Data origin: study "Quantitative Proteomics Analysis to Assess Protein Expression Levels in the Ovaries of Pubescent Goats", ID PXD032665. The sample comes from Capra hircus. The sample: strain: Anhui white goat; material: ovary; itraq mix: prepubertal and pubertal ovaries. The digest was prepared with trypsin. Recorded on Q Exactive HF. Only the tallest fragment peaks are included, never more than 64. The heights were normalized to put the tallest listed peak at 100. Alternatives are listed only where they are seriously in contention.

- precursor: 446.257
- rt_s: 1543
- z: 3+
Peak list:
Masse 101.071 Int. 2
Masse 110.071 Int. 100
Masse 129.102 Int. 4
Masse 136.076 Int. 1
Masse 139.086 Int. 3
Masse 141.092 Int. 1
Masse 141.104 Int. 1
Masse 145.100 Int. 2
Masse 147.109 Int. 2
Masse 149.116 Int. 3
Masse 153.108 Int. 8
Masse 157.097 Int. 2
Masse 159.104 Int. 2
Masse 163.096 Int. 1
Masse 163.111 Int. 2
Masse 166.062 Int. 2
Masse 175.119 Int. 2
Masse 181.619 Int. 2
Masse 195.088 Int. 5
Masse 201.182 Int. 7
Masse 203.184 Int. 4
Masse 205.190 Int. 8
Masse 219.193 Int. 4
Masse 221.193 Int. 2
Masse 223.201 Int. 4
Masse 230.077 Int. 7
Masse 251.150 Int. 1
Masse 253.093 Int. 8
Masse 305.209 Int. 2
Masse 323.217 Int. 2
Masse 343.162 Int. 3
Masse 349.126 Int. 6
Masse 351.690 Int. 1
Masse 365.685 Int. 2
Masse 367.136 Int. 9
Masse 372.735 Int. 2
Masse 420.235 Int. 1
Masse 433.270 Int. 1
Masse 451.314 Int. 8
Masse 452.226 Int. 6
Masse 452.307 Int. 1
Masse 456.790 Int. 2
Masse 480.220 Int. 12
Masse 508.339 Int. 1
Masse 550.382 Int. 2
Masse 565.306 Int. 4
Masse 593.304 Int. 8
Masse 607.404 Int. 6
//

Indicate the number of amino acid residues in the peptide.
It has 9 residues.

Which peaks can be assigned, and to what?
451.314	y1+ +K[iTRAQ8plex]
550.382	y2+ +V
607.404	y3+ +G
372.735	y4++ +H
253.093	b2+ +HD
367.136	b3+ +N
480.220	b4+ +L
593.304	b5+ +L
365.685	b6++ +H
349.126	b3-H2O+
452.226	a4+
565.306	a5+
129.102	internal-GV-CO
157.097	internal-GV
195.088	internal-HG
230.077	internal-DN
251.150	internal-LH
343.162	internal-DNL
110.071	imm. H

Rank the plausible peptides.
HDNLLHGVK[iTRAQ8plex] [0.99]

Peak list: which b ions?
b2, b3, b4, b5 and b6.

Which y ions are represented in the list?
y1, y2, y3 and y4.